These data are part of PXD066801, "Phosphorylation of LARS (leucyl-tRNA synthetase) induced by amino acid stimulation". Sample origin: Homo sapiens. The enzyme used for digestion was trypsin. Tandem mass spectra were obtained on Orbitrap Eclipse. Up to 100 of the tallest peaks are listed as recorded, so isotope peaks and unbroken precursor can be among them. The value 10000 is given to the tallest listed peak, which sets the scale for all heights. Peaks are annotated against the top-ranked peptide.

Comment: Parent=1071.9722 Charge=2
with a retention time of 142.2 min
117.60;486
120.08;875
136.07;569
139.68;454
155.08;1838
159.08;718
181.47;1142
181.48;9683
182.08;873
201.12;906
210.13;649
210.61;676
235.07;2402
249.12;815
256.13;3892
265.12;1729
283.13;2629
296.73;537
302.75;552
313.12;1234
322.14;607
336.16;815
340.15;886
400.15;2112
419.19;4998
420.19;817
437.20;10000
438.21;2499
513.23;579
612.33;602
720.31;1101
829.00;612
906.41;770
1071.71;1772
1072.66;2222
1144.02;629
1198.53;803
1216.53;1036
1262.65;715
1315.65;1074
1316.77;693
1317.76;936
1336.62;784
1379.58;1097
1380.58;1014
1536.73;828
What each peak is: 437.20 (y4), 419.19 (y4-H2O), 256.13 (internal-PGT), 283.13 (y2), 438.21 (y4 13C), 155.08 (internal-PG), 265.12 (y2-H2O), 720.31 (b7), 1379.58 (b12), 1380.58 (b12 13C), 201.12 (a2), 340.15 (y3), 120.08 (immonium F), 182.08 (y1), 420.19 (y4-H2O 13C), 159.08 (internal-GT), 322.14 (y3-H2O), 136.07 (immonium Y)
Candidate: DLGDGVYGFEYYPMVPGTY
Est. probability: 0.90
Also possible: none
Elemental formula: C101H135N19O31S
Share of listed intensity explained: 51%
From protein: Filamin-A (FLNA, P21333)
Observed mass: 2141.930 Da
Residues the ladder does not order: D1-Y7, G8-Y12, P13-V15